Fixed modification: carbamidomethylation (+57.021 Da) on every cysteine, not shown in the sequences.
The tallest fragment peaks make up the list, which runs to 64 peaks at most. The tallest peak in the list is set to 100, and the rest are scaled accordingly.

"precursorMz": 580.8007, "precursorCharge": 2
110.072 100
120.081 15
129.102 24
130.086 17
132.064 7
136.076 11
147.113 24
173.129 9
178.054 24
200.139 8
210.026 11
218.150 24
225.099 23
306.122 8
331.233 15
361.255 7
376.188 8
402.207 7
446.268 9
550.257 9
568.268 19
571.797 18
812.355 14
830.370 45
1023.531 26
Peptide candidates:
  HSETLFDIAK 0.99
Modifications: none
Elemental formula: C52H81N13O17
Monoisotopic mass: 1159.5873 Da
Intensity explained: 82%
Backbone bonds with an ion: 7 of 9
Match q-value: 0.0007
Neutral mass: 1159.587 Da
Residues the ladder does not order: E3-L5
Matched peaks:
110.072 100 = immonium H
120.081 15 = immonium F
129.102 24 = y1-H2O
130.086 17 = y1-NH3
132.064 7 = n/a
136.076 11 = n/a
147.113 24 = y1
173.129 9 = n/a
178.054 24 = n/a
200.139 8 = y2-H2O
210.026 11 = n/a
218.150 24 = y2
225.099 23 = b2
306.122 8 = n/a
331.233 15 = y3
361.255 7 = n/a
376.188 8 = int. LFD
402.207 7 = n/a
446.268 9 = y4
550.257 9 = b5-H2O
568.268 19 = b5
571.797 18 = prec-H2O^2
812.355 14 = b7-H2O
830.370 45 = b7
1023.531 26 = y9

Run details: The peptides come from proteins digested with trypsin. Recorded with HCD fragmentation (instrument: Q Exactive).